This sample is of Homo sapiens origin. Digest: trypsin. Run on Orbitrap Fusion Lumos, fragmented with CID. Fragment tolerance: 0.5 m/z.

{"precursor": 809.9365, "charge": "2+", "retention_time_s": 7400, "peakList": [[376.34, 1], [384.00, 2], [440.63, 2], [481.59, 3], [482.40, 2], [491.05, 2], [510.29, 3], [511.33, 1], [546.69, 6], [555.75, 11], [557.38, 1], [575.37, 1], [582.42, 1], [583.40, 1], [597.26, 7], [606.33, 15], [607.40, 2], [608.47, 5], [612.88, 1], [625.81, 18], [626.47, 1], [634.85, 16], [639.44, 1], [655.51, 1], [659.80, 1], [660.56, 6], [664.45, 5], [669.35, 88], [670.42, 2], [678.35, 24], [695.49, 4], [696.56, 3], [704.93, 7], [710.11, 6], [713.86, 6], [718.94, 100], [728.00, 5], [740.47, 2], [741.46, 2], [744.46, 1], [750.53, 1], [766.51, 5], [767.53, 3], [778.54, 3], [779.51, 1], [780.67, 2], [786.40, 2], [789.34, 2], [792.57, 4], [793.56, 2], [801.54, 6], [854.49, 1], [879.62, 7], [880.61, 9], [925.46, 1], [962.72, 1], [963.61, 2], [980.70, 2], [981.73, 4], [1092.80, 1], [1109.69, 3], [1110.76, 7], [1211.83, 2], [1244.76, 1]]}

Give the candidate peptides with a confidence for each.
[+229.1629]-NHTLALTETGSVF
Estimated probability: 99%

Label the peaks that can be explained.
510.29: y5
511.33: y5 isotope
555.75: b8 2+
606.33: b9 2+
625.81: b10-H2O 2+ or b10-NH3 2+
634.85: b10 2+
678.35: b4-NH3
695.49: b4
740.47: y7
766.51: b5
879.62: b6
980.70: b7
1109.69: b8

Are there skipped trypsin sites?
Missed cleavages: none.